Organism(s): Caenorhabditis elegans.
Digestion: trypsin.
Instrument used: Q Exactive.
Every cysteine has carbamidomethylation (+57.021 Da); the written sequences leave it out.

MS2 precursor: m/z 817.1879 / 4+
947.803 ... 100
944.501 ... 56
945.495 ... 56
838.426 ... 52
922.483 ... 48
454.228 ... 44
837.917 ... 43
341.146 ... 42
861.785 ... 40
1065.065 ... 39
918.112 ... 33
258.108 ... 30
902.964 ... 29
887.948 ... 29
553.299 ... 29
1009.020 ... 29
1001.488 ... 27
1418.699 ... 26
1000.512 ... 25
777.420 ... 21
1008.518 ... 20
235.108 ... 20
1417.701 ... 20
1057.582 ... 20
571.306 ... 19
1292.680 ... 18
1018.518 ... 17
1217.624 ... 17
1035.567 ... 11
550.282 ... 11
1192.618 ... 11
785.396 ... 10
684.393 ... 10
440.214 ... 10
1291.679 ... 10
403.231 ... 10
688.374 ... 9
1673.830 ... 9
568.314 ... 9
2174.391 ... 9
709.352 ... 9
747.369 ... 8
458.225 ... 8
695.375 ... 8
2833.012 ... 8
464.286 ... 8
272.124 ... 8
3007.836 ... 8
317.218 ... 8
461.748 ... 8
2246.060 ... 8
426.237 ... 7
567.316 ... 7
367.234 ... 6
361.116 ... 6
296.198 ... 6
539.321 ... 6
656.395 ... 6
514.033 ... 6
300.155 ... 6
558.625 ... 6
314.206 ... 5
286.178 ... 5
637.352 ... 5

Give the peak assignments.
m/z 317.218: y3
m/z 464.286: y4
m/z 688.374: y6
m/z 922.483: y8
m/z 461.748: y8^2+
m/z 1035.567: y9
m/z 1673.830: y14
m/z 558.625: y14^3+
m/z 887.948: y15^2+
m/z 944.501: y16^2+
m/z 1008.518: y17^2+
m/z 1065.065: y18^2+
m/z 1291.679: y22^2+
m/z 258.108: b3
m/z 458.225: b5
m/z 571.306: b6
m/z 684.393: b7
m/z 440.214: b5-H2O
m/z 553.299: b6-H2O
m/z 656.395: a7
m/z 296.198: internal-LSL-H2O
m/z 300.155: internal-GEL
m/z 314.206: internal-LSL
m/z 341.146: internal-PNE
m/z 454.228: internal-IPNE
m/z 567.316: internal-PNEIL
m/z 695.375: internal-PNEILQ
m/z 1009.020: y17^2+ M+1

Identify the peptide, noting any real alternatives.
AGELSLIPNEILQLTPCLHMLPHSHFGLK (confident, 99%)

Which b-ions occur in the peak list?
b3, b5, b6 and b7.

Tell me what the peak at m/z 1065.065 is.
Ion y18^2+ is the peak at m/z 1065.065: the last 18 residues (LQLTPCLHMLPHSHFGLK), charge 2+.